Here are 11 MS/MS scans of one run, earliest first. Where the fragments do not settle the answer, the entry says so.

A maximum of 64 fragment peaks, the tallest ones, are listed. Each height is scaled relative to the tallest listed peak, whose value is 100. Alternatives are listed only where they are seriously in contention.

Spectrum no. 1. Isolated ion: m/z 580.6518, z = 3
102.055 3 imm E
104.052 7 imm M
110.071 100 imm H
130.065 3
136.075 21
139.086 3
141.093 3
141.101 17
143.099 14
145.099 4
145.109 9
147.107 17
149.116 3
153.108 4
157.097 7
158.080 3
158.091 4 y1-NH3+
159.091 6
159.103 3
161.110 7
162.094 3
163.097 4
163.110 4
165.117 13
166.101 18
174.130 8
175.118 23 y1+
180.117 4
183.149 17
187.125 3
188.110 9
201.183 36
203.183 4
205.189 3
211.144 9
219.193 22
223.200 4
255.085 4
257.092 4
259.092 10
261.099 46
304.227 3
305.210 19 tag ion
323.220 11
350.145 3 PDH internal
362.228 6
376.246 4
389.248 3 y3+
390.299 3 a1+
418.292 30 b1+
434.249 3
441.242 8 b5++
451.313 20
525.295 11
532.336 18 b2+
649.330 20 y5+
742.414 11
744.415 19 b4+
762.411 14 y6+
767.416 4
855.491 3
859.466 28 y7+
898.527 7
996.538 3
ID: (+304.21)-INPDHPIMETLR - 99%
Error: -0.4 ppm
Peptide ends: one end was not made by the enzyme

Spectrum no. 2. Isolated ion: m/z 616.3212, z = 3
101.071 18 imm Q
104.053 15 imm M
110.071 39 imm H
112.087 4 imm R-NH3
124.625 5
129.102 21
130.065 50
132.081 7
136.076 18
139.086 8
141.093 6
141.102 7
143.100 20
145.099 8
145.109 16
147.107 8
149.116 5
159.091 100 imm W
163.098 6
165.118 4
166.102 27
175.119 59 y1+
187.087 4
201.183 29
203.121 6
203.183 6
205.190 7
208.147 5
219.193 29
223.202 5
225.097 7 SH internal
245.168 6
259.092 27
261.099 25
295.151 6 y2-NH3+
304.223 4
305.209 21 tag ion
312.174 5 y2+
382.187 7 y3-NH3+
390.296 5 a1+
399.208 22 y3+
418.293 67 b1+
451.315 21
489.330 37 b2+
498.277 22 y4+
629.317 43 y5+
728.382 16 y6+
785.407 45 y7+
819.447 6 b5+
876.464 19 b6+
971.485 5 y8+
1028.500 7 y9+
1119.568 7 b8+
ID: (+304.21)-LAQSN(+0.98)GWGVMVSHR - 95%
Error: -2.4 ppm

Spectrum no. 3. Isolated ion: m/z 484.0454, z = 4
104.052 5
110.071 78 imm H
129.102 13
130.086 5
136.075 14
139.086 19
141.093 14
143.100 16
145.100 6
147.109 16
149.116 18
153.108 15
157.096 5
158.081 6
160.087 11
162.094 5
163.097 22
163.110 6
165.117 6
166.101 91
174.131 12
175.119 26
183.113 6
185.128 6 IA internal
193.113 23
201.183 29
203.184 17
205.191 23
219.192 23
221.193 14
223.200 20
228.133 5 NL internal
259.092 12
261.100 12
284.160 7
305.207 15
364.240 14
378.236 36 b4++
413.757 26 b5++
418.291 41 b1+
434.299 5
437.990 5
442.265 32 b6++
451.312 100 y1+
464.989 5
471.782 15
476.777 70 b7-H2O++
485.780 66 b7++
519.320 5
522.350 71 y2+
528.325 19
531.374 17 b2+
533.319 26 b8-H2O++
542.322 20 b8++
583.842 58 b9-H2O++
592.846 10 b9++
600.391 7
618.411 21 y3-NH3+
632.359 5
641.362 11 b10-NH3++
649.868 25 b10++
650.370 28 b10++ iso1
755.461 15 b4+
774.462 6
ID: (+304.21)-LIAH(+15.99)AGSLTNLAK(+304.21) - 45%

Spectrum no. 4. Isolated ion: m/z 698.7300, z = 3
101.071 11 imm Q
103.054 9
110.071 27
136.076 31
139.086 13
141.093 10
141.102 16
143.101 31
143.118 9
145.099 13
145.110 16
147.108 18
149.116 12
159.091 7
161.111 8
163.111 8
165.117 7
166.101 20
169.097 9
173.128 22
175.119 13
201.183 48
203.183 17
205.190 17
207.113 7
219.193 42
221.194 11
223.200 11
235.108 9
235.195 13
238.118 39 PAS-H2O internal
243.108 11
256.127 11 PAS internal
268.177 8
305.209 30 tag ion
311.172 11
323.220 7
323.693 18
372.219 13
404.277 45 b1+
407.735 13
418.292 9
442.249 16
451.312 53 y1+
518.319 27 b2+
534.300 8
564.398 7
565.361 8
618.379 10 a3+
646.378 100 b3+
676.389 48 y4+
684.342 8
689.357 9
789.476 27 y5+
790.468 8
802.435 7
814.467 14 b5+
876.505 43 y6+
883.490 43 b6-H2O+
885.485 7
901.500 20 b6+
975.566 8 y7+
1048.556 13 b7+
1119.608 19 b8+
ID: (+304.21)-VNQPASFAVSLN(-17.03)GAK(+304.21) - 70%

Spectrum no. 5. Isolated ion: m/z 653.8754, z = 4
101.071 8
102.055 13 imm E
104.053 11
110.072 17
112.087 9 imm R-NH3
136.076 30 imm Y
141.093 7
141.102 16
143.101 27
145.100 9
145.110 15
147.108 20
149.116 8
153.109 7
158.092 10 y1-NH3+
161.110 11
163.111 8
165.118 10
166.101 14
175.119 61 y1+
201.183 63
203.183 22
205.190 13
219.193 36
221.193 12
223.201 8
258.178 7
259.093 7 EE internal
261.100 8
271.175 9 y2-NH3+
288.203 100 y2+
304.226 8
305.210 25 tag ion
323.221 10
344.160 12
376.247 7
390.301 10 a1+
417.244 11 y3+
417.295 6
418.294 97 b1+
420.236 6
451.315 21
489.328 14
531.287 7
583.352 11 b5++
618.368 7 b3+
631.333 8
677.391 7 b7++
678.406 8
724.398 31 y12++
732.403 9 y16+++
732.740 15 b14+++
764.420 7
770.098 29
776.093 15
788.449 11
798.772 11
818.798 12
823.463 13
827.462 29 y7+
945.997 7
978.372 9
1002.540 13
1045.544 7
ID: (+304.21)-LGE(+14.02)K(+304.21)DTSLYRPALEELR - 60%; else (+304.21)-LGEK(+304.21)D(+14.02)TSLYRPALEELR - 25%

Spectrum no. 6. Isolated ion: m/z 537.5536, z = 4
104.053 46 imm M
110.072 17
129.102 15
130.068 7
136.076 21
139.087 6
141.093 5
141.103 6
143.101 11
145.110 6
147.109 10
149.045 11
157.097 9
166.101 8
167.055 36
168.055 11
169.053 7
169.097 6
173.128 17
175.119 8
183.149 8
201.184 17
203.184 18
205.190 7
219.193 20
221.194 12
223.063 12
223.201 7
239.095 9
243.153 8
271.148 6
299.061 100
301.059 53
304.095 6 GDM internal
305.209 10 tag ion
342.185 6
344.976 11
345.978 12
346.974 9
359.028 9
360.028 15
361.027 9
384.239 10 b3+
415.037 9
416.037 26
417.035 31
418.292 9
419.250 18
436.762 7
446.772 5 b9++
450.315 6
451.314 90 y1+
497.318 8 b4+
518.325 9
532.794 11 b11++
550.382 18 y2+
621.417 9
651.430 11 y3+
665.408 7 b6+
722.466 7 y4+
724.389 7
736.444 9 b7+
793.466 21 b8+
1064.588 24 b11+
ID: LNRLPAAGVGDMVMATVK(+304.21) - 99%
Error: -2.6 ppm

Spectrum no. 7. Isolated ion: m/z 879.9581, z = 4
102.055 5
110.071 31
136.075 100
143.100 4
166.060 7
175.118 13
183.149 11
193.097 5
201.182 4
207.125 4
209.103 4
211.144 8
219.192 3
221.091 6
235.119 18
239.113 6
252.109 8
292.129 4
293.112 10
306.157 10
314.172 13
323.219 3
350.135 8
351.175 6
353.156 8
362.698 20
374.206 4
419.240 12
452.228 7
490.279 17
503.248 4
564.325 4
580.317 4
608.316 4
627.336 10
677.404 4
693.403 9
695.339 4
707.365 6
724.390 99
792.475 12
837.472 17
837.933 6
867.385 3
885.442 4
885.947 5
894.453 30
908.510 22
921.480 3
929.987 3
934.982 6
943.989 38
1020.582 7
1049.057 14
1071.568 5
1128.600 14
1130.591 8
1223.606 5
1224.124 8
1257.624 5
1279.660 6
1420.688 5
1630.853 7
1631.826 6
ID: no confident match

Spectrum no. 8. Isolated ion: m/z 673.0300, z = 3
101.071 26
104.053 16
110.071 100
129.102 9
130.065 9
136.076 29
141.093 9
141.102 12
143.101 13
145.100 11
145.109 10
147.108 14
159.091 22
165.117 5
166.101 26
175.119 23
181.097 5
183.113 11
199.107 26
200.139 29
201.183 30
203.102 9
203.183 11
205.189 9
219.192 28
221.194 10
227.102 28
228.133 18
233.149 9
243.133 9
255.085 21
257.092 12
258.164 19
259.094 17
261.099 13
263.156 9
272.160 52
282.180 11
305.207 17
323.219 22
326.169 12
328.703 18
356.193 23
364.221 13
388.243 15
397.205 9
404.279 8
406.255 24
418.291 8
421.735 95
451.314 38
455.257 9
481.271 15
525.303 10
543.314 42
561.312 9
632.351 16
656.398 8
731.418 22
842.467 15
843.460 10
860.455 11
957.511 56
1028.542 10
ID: not identified

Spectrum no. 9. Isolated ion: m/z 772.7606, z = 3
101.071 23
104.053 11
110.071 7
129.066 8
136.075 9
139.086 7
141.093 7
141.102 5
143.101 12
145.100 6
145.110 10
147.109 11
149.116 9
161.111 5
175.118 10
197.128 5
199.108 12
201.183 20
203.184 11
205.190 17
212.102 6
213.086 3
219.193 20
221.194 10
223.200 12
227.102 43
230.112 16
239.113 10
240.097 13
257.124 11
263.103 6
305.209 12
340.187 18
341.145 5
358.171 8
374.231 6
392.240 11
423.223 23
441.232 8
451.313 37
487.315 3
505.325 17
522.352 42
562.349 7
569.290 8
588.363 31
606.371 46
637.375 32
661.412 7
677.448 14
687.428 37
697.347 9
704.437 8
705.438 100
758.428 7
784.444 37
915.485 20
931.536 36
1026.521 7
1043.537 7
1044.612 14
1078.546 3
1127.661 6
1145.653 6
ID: unidentified

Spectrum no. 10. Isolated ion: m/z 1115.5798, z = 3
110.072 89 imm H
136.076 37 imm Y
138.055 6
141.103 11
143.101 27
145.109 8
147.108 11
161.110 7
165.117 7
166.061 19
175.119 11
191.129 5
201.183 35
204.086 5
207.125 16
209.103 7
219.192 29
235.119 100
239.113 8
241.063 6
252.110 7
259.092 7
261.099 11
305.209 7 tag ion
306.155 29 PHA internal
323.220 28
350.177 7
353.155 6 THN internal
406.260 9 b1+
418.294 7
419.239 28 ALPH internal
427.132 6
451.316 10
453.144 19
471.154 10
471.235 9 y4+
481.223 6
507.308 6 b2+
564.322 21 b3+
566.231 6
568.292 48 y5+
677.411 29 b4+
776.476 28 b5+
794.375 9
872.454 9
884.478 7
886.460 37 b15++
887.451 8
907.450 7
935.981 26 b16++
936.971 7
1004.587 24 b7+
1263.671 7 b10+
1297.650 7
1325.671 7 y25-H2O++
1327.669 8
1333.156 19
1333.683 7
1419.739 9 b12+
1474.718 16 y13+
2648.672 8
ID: (+304.21)-TTGIVLDSGDGVTHNVPIYEGYALPHAIM - 90%
Error: +3.3 ppm
Peptide ends: one end was not made by the enzyme

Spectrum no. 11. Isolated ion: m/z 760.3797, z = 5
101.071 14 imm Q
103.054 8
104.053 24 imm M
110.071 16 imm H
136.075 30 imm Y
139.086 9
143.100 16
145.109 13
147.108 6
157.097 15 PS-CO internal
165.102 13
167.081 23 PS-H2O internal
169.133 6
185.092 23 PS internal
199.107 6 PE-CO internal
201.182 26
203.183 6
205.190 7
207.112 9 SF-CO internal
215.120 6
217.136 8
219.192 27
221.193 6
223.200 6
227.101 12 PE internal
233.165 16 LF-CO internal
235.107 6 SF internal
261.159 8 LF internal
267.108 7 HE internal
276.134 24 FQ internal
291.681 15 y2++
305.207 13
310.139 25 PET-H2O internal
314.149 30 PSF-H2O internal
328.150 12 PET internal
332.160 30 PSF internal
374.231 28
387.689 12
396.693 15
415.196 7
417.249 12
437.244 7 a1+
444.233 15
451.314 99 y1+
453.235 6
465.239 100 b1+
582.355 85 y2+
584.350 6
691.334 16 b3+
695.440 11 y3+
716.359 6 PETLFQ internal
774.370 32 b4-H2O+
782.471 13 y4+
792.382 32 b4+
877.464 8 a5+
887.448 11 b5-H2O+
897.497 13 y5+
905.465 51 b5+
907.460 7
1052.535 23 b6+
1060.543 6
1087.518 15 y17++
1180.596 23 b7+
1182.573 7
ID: (+304.21)-C(+57.02)PETLFQPSFIGMESAGIHETTYN(+0.98)SIMK(+304.21) - 90%
Error: +0.2 ppm

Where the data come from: enzyme=trypsin. The experiment used Q Exactive as its mass spectrometer.